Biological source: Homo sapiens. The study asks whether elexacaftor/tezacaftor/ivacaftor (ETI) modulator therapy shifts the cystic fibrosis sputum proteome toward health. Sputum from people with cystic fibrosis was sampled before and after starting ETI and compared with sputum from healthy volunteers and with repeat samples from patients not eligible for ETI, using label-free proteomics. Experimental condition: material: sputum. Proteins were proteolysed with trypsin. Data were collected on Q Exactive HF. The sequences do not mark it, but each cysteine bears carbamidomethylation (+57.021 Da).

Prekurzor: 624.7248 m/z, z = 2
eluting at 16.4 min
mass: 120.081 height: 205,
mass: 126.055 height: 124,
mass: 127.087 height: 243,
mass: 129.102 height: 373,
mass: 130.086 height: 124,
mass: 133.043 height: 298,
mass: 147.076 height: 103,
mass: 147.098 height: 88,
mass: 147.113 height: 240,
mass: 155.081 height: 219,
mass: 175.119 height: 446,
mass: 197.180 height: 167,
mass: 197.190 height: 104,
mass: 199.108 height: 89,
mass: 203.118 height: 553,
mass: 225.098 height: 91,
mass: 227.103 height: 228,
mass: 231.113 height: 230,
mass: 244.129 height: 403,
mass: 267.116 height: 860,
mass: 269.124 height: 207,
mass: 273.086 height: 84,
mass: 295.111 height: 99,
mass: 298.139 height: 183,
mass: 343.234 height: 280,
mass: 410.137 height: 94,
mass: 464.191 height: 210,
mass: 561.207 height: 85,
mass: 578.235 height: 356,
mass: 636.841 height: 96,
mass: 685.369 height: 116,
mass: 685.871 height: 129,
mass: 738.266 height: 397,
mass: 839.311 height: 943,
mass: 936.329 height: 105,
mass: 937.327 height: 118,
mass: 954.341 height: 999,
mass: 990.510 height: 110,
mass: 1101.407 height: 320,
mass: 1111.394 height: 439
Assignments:
ion	m/z
y1 +R	175.119
y3 +CE	464.191
y4 +N	578.235
y5 +C	738.266
y6 +T	839.311
y7 +D	954.341
y8 +F	1101.407
b2 +M(+15.99)F	295.111
b3 +D	410.137
y4-NH3	561.207
y7-H2O	936.329
b2-CH4SO	231.113
a2	267.116
imm(F)	120.081
imm(C(cam))	133.043
y7-H2O iso1	937.327
Peptide: M(+15.99)FDTCNCER
ID confidence: 99%
Close rivals: none close
Calculated monoisotopic mass: 1247.4369 Da | Share of listed intensity explained: 55% | Backbone bonds with an ion: 7 of 8 | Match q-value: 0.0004 | Cleavage: one end was not made by the enzyme